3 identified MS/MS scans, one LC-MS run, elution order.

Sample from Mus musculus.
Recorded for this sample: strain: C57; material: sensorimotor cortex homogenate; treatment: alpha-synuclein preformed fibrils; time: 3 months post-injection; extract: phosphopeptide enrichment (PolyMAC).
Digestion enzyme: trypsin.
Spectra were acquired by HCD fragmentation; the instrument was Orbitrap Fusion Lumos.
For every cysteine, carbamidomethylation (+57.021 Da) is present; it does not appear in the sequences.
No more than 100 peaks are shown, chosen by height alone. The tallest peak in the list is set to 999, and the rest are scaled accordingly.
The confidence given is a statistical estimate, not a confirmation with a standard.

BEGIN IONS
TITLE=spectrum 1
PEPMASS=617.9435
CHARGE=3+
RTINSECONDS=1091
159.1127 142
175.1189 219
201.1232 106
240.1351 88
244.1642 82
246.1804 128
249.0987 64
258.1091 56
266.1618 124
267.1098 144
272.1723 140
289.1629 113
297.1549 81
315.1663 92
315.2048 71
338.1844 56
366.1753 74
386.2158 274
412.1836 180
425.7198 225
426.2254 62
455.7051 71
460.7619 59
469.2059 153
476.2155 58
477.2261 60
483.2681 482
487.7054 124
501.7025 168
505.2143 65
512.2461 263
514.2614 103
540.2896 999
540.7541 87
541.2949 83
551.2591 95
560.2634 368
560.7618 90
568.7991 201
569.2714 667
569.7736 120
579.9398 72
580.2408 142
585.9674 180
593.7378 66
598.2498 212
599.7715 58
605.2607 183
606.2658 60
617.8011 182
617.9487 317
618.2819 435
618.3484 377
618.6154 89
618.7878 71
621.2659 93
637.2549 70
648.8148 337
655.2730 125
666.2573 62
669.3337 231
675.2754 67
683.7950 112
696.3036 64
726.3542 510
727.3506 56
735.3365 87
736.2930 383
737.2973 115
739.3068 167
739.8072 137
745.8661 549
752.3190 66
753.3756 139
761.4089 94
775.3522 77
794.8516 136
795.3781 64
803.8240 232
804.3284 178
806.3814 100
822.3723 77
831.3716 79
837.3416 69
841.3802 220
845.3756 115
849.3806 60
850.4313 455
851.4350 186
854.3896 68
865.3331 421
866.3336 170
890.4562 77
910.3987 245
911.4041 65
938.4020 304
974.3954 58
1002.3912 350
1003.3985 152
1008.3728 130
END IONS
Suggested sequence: N[+0.9840]GRYEDEHPSYQEVK [probable, 95%]
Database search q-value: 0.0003 | Protein's organism: Mus musculus | Order not fixed by the main ion series: N1-E5, V14-K15
Assigned peaks: 246.1804 y2+; 753.3756 y6+; 850.4313 y7+; 425.7198 y7++; 621.2659 b5+; 736.2930 b6+; 865.3331 b7+; 1002.3912 b8+; 501.7025 b8++; 593.7378 b10++; 675.2754 b11++; 739.3068 b12++; 803.8240 b13++; 831.3716 y13-H2O++; 666.2573 b11-H2O++; 837.3416 a7+; 974.3954 a8+; 476.2155 int(PSYQ); 605.2607 int(PSYQE); 426.2254 y7++ isotope; 606.2658 int(PSYQE) isotope; 737.2973 b6+ isotope; 739.8072 b12++ isotope; 804.3284 b13++ isotope; 851.4350 y7+ isotope; 866.3336 b7+ isotope; 1003.3985 b8+ isotope

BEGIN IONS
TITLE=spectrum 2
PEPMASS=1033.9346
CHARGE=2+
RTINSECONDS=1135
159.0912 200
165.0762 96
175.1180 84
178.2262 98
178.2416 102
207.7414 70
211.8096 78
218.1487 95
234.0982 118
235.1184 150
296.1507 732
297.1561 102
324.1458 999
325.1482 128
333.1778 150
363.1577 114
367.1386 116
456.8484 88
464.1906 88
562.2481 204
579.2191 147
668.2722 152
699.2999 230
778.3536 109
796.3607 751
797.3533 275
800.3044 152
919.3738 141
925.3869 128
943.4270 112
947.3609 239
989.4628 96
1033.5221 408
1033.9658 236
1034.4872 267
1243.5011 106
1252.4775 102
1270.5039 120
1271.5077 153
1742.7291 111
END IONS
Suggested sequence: HWTGADCGTHFPHNDDAK as its M+1 isotope [probable, 90%]
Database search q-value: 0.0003 | Protein's organism: Mus musculus | Order not fixed by the main ion series: H1-W2, T3-D6, C7-H10, N14-D15, A17-K18
Assigned peaks: 218.1487 y2+; 333.1778 y3+; 562.2481 y5+; 699.2999 y6+; 796.3607 y7+; 943.4270 y8+; 1742.7291 y16+; 324.1458 b2+; 668.2722 b6+; 1270.5039 b11+; 778.3536 y7-H2O+; 1252.4775 b11-H2O+; 296.1507 a2+; 235.1184 int(PH); 367.1386 int(HND); 464.1906 int(PHND); 579.2191 int(PHNDD); 159.0912 imm. W; 297.1561 a2+ isotope; 325.1482 b2+ isotope; 1271.5077 b11+ isotope

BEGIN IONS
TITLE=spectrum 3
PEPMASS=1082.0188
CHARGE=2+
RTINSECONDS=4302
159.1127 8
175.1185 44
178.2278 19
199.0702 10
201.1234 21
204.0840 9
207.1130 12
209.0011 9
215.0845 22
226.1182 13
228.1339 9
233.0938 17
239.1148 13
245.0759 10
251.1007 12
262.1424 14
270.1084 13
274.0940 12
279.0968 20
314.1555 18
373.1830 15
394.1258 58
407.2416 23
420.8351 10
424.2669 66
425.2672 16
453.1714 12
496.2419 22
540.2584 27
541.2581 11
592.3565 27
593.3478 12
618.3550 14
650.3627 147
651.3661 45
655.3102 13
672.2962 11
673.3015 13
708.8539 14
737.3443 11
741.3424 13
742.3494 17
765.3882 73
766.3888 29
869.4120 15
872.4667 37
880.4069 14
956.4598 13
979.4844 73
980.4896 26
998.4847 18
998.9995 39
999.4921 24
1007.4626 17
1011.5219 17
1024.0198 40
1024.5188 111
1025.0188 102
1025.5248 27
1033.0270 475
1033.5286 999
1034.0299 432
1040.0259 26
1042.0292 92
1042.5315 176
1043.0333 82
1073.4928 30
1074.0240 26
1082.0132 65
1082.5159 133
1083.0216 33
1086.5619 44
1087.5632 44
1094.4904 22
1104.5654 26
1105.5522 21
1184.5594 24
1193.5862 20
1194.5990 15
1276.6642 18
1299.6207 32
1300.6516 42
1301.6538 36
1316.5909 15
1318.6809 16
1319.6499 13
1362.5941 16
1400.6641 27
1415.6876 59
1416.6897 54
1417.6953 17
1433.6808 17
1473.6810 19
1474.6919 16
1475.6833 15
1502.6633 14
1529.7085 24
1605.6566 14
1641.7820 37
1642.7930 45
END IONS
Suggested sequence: PGLRPAPNS[+79.9663]VDVDDFINTR [confident, 99%]
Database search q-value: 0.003 | Protein's organism: Mus musculus | Order not fixed by the main ion series: P1-R4, P5-A6, P7-S9, V10-D11, F15-T18
Assigned peaks: 175.1185 y1+; 650.3627 y5+; 765.3882 y6+; 880.4069 y7+; 979.4844 y8+; 1193.5862 y10+; 424.2669 b4+; 592.3565 b6+; 1184.5594 b11+; 373.1830 y3-NH3+; 1473.6810 y13-H3PO4+; 737.3443 y13-H3PO4++; 1641.7820 y15-H3PO4+; 407.2416 b4-NH3+; 872.4667 b9-H3PO4+; 1086.5619 b11-H3PO4+; 1300.6516 b13-H3PO4+; 1415.6876 b14-H3PO4+; 1033.0270 parent-H3PO4++; 1073.4928 parent-NH3++; 1082.0132 parent++; 425.2672 b4+ isotope; 651.3661 y5+ isotope; 766.3888 y6+ isotope; 980.4896 y8+ isotope; 1033.5286 parent-H3PO4++ isotope; 1034.0299 parent-H3PO4++ 2nd isotope; 1082.5159 parent++ isotope; 1083.0216 parent++ 2nd isotope; 1087.5632 b11-H3PO4+ isotope; 1194.5990 y10+ isotope; 1301.6538 b13-H3PO4+ isotope; 1416.6897 b14-H3PO4+ isotope; 1417.6953 b14-H3PO4+ 2nd isotope; 1474.6919 y13-H3PO4+ isotope; 1475.6833 y13-H3PO4+ 2nd isotope; 1642.7930 y15-H3PO4+ isotope